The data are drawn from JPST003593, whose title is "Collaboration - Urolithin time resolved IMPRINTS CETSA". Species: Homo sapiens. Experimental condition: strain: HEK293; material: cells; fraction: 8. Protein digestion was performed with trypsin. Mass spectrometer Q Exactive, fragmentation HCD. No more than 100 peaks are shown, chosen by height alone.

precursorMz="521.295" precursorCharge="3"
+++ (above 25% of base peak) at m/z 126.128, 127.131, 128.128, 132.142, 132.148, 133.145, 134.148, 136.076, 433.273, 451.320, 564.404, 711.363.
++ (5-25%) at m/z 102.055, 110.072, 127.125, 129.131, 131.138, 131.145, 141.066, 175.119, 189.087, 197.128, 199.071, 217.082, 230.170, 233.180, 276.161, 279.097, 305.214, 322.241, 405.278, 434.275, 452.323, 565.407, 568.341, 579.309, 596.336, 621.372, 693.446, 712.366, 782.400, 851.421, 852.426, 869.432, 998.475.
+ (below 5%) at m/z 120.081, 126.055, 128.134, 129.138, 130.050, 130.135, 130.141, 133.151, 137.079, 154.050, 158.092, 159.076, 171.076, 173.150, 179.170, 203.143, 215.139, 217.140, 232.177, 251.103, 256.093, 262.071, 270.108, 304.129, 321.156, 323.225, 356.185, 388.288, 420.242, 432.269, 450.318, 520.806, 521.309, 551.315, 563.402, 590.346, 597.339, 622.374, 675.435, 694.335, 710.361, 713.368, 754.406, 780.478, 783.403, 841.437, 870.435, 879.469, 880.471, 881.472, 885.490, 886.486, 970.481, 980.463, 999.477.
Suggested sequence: [TMTpro]-QYDASELK[TMTpro]
Certainty: very strong, 99%
Mods: a TMTpro tag on the N-terminus and a TMTpro tag on K8 | Elemental formula: C57[13C]14H114N12[15N]4O22 | Intensity explained: 87% | Bond coverage: 7 of 7 | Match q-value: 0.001 | Neutral mass: 1560.863 Da | Termini: one end was not made by the enzyme | Order not fixed by the main ion series: none
Ions assigned: y1 at 451.320, y2 at 564.404, y3 at 693.446, y4 at 780.478, b1 at 433.273, b2 at 596.336, b3 at 711.363, b4 at 782.400, b5 at 869.432, b6 at 998.475, y3-H2O at 675.435, b2-NH3 at 579.309, b3-NH3 at 694.335, b5-H2O at 851.421, b6-H2O at 980.463, a1 at 405.278, a2 at 568.341, a4 at 754.406, a5 at 841.437, a6 at 970.481, int. AS-H2O at 141.066, int. AS at 159.076, int. SE-CO at 189.087, int. SE-H2O at 199.071, int. SE at 217.082, int. YD-CO at 251.103, int. YD at 279.097, imm. E at 102.055, imm. Y at 136.076, intact tag at 305.214, reporter at 126.128, reporter at 127.125, reporter at 127.131, reporter at 128.128, reporter at 128.134, reporter at 129.131, reporter at 129.138, reporter at 130.135, reporter at 130.141, reporter at 131.138, reporter at 131.145, reporter at 132.142, reporter at 132.148, reporter at 133.145, reporter at 133.151, reporter at 134.148, imm. Y 13C at 137.079, b1 13C at 434.275, y1 13C at 452.323, y2 13C at 565.407, b2 13C at 597.339, b3 13C at 712.366, b3 13C2 at 713.368, b4 13C at 783.403, b5-H2O 13C at 852.426, b5 13C at 870.435, b6 13C at 999.477